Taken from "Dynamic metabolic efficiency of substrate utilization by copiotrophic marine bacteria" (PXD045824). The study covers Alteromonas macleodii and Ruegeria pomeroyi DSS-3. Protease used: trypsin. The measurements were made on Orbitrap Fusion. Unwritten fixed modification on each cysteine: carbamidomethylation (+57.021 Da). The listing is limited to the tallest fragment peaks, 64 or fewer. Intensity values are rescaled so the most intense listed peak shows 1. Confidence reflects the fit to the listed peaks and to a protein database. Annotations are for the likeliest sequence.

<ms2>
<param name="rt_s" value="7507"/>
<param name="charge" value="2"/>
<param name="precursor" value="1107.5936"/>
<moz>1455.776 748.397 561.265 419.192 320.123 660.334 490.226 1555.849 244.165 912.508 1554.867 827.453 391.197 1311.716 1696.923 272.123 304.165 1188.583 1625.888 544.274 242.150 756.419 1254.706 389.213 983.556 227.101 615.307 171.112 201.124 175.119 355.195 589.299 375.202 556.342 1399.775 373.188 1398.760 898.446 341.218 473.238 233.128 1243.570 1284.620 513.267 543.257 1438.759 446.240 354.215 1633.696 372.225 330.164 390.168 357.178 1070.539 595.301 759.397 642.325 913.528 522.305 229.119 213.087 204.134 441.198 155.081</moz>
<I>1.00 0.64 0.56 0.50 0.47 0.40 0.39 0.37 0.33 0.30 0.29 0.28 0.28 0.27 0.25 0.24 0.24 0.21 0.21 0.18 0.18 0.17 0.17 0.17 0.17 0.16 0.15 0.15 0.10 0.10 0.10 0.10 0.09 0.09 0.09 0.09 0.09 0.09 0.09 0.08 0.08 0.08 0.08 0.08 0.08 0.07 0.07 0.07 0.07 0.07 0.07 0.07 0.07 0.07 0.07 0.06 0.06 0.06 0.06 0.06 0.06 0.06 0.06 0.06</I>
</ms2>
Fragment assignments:
244.165: y(2) +PK
372.225: y(3) +Q
556.342: y(5) +AL
756.419: y(7) +AE
912.508: y(9) +GV
983.556: y(10) +A
1254.706: y(13) +GTL
1311.716: y(14) +G
1398.760: y(15) +S
1455.776: y(16) +G
1554.867: y(17) +V
1625.888: y(18) +A
1696.923: y(19) +A
272.123: b(3) +VDG
419.192: b(4) +F
589.299: b(6) +VA
660.334: b(7) +A
759.397: b(8) +V
354.215: y(3)-H2O
355.195: y(3)-NH3
1438.759: y(16)-NH3
642.325: b(7)-H2O
391.197: a(4)
171.112: internal VA
242.150: internal LQ
304.165: internal GFV
320.123: internal DGF
341.218: internal VAAV
357.178: internal GVAE
375.202: internal GFVA
1399.775: y(15) isotope
Hits:
#1 VDGFVAAVGSGGTLAGVAEALQPK - 99%
Modified residues: none
Molecular formula: C98H160N26O32
Calculated mass: 2213.1692 Da
Share of listed intensity explained: 58%
Organism: Ruegeria pomeroyi
Observed mass: 2213.173 Da
Order not shown by the fragments: V1-G3, G12-L14, G16-V17, A18-E19, A20-L21, P23-K24